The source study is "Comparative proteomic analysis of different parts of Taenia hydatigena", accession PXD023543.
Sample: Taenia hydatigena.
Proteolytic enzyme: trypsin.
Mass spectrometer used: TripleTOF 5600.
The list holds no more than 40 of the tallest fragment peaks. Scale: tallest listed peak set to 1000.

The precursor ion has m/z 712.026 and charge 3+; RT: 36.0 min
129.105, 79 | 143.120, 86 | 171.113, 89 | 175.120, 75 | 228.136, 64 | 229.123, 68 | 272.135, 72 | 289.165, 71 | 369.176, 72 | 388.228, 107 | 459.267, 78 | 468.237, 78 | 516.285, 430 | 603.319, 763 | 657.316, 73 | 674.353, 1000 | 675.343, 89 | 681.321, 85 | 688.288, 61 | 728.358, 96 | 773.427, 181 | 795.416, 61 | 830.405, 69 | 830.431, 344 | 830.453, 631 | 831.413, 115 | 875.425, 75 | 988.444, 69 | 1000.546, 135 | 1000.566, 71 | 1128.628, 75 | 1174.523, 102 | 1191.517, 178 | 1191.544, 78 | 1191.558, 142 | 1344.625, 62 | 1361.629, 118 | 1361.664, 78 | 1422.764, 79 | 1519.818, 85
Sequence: VAESVQNFMQGLGVASGAVNR
Confidence: 99%
Other contenders: nothing close
Calculated monoisotopic mass: 2133.0637 Da; From protein: AB hydrolase-1 domain-containing protein (TASK_LOCUS323, A0A0R3VSZ4); Precursor neutral mass: 2133.056 Da; Residues the ladder does not order: V1-A2, E3-N7
Assignments:
143.120 a2
171.113 b2
175.120 y1
228.136 VQ internal
272.135 y2-NH3
289.165 y2
369.176 b4-H2O
388.228 y3
459.267 y4
468.237 b5-H2O
516.285 y5
603.319 y6
674.353 y7
728.358 b7
773.427 y8
830.453 y9
875.425 b8
988.444 b9-H2O
1000.546 y11
1128.628 y12
1174.523 b11-NH3
1191.544 b11
1344.625 b13-NH3
1361.664 b13